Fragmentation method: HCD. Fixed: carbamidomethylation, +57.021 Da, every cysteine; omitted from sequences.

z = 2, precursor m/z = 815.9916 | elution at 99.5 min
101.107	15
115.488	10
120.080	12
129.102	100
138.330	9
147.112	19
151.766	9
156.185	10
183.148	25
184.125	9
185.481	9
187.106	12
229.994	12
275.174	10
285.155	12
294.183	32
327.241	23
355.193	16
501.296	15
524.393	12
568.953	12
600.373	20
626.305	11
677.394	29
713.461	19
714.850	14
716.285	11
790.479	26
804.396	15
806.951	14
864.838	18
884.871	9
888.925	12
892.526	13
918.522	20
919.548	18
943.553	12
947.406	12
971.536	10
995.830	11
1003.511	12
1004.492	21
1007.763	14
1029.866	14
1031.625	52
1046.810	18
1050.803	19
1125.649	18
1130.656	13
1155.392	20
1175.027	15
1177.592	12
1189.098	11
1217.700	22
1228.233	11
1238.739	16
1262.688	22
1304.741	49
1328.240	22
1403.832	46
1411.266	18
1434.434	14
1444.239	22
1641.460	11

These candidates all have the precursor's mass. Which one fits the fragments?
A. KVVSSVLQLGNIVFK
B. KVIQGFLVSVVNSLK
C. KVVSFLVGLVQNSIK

A

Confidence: 0.90
Marked peaks: 101.107 [a1], 120.080 [immonium F], 129.102 [y1-18], 147.112 [y1], 285.155 [internal LGN], 294.183 [y2], 327.241 [b3], 501.296 [b5], 600.373 [b6], 677.394 [y6], 713.461 [b7], 790.479 [y7], 1031.625 [y9], 1125.649 [b11], 1238.739 [b12], 1304.741 [y12], 1403.832 [y13]